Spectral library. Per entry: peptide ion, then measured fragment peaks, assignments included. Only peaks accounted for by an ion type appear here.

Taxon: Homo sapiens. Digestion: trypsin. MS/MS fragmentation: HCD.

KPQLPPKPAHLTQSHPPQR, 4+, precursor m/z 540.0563
(175.119 11)[y(1)] (187.144 7)[internal LT-CO] (198.124 5)[internal PQ-CO] (209.103 6)[internal AH] (215.138 5)[internal LT]
(226.118 40)[internal PQ] (226.154 30)[b(2)] (242.149 5)[internal QL] (249.145 26)[y(4)²⁺] (251.150 9)[internal HL]
(306.155 7)[internal PAH] (323.207 39)[internal PPK] (336.202 7)[b(3)-H2O] (339.202 22)[internal PQL] (354.213 8)[b(3)]
(400.229 30)[y(3)] (400.878 13)[y(10)³⁺] (439.300 5)[a(4)] (449.287 6)[b(4)-H2O] (450.268 6)[b(4)-NH3]
(456.908 15)[y(12)³⁺] (457.242 16)[y(12)³⁺ M+1] (467.296 40)[b(4)] (475.743 8)[y(8)²⁺] (480.254 10)[y(4)-NH3]
(497.282 100)[y(4)] (564.311 29)[y(15)³⁺] (564.351 9)[b(5)] (600.814 22)[y(10)²⁺] (628.355 6)[internal PPKPAH]
(634.338 6)[y(5)] (636.332 7)[y(11)²⁺] (676.351 5)[y(12)-NH3²⁺] (684.858 29)[y(12)²⁺] (721.373 11)[y(6)]
(748.906 6)[y(13)²⁺] (762.440 5)[b(14)²⁺] (789.494 8)[b(7)] (797.432 10)[y(14)²⁺] (845.959 26)[y(15)²⁺]
(849.430 6)[y(7)] (950.479 23)[y(8)] (1063.562 12)[y(9)] (1368.711 5)[y(12)]
Confidence in the match: confident

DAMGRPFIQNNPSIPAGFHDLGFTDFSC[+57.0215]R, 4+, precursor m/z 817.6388
(101.072 7)[immonium Q] (104.054 13)[immonium M] (110.072 9)[immonium H] (120.082 11)[immonium F] (159.077 23)[a(2)]
(167.083 9)[internal PS-H2O] (175.120 5)[y(1)] (185.093 12)[internal PS] (187.072 15)[b(2)] (229.095 5)[internal NN]
(243.111 5)[internal QN] (280.168 7)[internal PSI-H2O] (298.178 4)[internal PSI] (422.182 5)[y(3)] (508.755 6)[b(9)²⁺]
(510.251 7)[internal PAGFH] (531.237 16)[b(5)] (565.780 6)[b(10)²⁺] (569.254 22)[y(4)] (614.285 6)[b(11)-NH3²⁺]
(622.801 15)[b(11)²⁺] (625.276 8)[internal PAGFHD] (675.316 8)[y(18)³⁺] (677.799 8)[y(11)²⁺] (684.277 7)[y(5)]
(706.334 9)[b(13)-NH3²⁺] (738.365 7)[y(26)⁴⁺] (775.361 13)[b(7)] (779.842 5)[y(13)²⁺] (785.326 10)[y(6)]
(855.374 5)[y(15)-NH3²⁺] (860.447 8)[a(8)] (863.891 100)[y(15)²⁺] (888.445 28)[b(8)] (920.432 12)[y(16)²⁺]
(920.933 15)[y(16)²⁺ M+1] (932.392 6)[y(7)] (963.951 5)[y(17)²⁺] (989.418 21)[y(8)] (1012.479 49)[y(18)²⁺]
(1016.503 21)[b(9)] (1102.509 16)[y(9)] (1130.551 14)[b(10)] (1217.535 17)[y(10)] (1227.569 5)[b(11)-NH3]
(1244.592 19)[b(11)] (1320.630 5)[y(23)²⁺] (1354.597 9)[y(11)] (1726.771 12)[y(15)]
Confidence in the match: confident

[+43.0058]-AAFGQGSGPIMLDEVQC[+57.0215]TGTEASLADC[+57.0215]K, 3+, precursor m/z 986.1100
(228.135 11)[internal VQ] (229.119 13)[internal LD] (245.077 24)[internal DE] (289.098 6)[internal QC[+57.0215]] (307.144 90)[y(2)]
(333.155 14)[b(3)] (344.147 5)[internal DEV] (358.162 20)[internal LDE] (422.171 64)[y(3)] (457.229 5)[internal LDEV]
(493.208 76)[y(4)] (606.292 35)[y(5)] (693.323 70)[y(6)] (711.801 20)[y(13)-H2O²⁺] (746.354 5)[y(7)-H2O]
(764.363 65)[y(7)] (893.402 39)[y(8)] (994.450 32)[y(9)] (1033.460 11)[y(10)-H2O] (1042.485 14)[b(11)-H2O]
(1043.468 17)[b(11)-NH3] (1051.471 100)[y(10)] (1060.488 45)[b(11)] (1134.507 11)[y(11)-H2O] (1152.522 64)[y(11)]
(1173.570 30)[b(12)] (1288.596 19)[b(13)] (1295.532 16)[y(12)-NH3] (1312.557 63)[y(12)] (1417.642 32)[b(14)]
(1423.598 45)[y(13)-NH3] (1440.612 31)[y(13)] (1516.719 23)[b(15)] (1539.685 5)[y(14)]
Confidence in the match: confident